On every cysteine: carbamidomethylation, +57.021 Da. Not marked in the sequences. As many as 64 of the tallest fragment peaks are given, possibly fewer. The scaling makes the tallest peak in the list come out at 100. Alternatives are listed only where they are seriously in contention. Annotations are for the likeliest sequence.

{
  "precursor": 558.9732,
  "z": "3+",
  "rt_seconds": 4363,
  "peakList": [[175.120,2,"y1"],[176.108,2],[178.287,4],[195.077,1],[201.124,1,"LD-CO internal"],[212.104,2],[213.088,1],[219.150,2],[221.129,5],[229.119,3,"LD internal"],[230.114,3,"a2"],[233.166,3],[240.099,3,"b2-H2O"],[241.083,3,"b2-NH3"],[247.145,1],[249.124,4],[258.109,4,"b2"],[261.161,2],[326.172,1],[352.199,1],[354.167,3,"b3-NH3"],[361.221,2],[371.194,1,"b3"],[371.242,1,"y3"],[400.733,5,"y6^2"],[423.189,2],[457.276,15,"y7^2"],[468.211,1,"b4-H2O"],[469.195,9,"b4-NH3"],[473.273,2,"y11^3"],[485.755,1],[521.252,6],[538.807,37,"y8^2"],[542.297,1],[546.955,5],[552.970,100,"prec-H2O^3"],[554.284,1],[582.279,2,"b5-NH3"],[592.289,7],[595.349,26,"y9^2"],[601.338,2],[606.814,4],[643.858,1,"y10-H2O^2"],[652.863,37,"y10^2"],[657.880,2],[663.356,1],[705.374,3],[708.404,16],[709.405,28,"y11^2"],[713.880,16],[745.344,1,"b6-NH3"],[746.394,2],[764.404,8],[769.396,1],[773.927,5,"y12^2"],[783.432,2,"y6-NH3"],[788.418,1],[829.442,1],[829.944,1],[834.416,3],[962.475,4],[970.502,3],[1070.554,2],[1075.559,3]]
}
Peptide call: QELDLYICLRPVR
Reliability: confident, 99%
Close rivals: none
Molecular formula: C74H123N21O21S | Calculated mass: 1673.8923 Da | Precursor mass error: +3.3 ppm | Share of listed intensity explained: 70% | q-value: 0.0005 | Neutral mass: 1673.898 Da
Probably co-isolated: FTTIHIQELACVSR, charge 3, m/z 558.96; its peaks: b2 = 249.124, y3 = 361.221, y4 = 521.252, y5 = 592.289, y6 = 705.374, y7 = 834.416, y8 = 962.475, b8 = 970.502, y9 = 1075.559

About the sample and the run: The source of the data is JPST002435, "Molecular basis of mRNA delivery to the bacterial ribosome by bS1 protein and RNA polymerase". Taxonomy: Escherichia coli. Sample details: fraction: peptide SEC fraction 10. Digest: trypsin. Instrument and fragmentation method: Orbitrap Fusion Lumos, HCD.